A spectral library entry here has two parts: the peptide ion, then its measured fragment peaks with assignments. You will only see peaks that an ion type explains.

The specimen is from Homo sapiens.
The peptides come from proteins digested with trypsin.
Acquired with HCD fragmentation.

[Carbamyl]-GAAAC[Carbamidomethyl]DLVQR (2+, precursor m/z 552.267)
84.045/82 immonium Q-NH3
86.097/456 immonium L/I
101.035/174 b1
101.072/121 immonium Q
112.087/51 immonium R-NH3
115.087/169 internal-AA-CO
133.043/195 immonium C(cam)
143.082/112 internal-AA
144.077/118 a2
158.092/66 y1-NH3
172.072/999 b2
175.119/482 y1
215.114/119 a3
228.135/21 internal-VQ
232.075/51 internal-AC[Carbamidomethyl]
243.109/721 b3
276.065/90 internal-C[Carbamidomethyl]D
286.151/84 y2-NH3
303.177/209 y2
314.145/160 b4
347.102/87 internal-AC[Carbamidomethyl]D
385.220/20 y3-NH3
389.147/75 internal-C[Carbamidomethyl]DL
395.697/35 y6 2+
402.246/164 y3
515.331/312 y4
630.357/275 y5
790.387/474 y6
861.424/370 y7
932.457/85 y8
Match probability: 99%